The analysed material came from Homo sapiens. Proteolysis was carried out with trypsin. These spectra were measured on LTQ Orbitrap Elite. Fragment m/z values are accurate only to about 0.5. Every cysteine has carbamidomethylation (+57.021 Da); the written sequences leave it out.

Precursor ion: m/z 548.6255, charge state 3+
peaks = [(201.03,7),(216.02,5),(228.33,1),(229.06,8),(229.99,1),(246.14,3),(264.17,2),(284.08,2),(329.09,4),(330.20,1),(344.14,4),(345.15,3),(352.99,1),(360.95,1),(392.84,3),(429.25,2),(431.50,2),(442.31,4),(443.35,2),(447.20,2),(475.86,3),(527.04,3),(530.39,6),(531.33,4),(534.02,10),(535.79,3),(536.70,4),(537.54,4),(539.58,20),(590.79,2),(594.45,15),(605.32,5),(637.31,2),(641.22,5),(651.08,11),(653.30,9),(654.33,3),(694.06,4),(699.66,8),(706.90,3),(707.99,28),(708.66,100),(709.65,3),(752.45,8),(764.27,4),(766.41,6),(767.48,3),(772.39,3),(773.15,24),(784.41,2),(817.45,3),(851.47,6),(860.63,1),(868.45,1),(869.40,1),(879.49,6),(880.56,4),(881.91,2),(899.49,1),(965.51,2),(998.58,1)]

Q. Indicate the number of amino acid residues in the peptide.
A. 14 residues.

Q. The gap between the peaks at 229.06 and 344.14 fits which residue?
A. They sit 115.08 apart, and that matches aspartate (D) (residue mass 115.03).

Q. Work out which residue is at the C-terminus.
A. Lysine, written K.

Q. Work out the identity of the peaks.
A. y12++ = 708.66, y13++ = 773.15, y10++ = 594.45, y11++ = 651.08, b2+ = 229.06, a2+ = 201.03, y6-H2O+ = 766.41, b3+ = 344.14, y6-H2O+ isotope = 767.48, y6++ = 392.84, y5+ = 637.31, y6+ = 784.41, y2+ = 264.17

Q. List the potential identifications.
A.
* VEDLGK(+4.03)VDFEDEIK(+4.03): almost certain, 99%

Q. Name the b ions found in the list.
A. b2 and b3.

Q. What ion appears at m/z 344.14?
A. mz=344.14; ion=b3+; description=the first 3 residues (VED), charge 1+